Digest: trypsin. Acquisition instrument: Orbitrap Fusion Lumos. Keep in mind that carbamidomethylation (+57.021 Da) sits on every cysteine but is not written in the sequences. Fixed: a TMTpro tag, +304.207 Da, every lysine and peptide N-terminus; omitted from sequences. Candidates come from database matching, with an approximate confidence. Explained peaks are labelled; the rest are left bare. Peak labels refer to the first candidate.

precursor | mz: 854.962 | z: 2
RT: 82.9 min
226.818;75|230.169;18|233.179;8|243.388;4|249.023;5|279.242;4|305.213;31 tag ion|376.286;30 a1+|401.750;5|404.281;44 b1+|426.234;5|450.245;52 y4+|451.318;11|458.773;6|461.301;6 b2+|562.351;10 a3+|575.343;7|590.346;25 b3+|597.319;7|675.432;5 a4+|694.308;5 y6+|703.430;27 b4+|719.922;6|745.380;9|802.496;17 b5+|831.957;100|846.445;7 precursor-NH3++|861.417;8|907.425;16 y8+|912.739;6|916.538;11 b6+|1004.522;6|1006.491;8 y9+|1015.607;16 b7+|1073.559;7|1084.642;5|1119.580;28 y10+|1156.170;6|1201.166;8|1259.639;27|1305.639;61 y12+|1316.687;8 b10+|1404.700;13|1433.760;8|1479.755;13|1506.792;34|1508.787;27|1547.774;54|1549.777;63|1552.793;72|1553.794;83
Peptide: VGELVNVS[+27.9949]EGFAR
Conf.: fairly high
Bond coverage: 9 of 12
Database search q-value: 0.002
From protein: Large ribosomal subunit protein bL9 (rplI, Q6MRP1)
Protein positions: 15-27
Order not fixed by the main ion series: S8-E9, F11-R13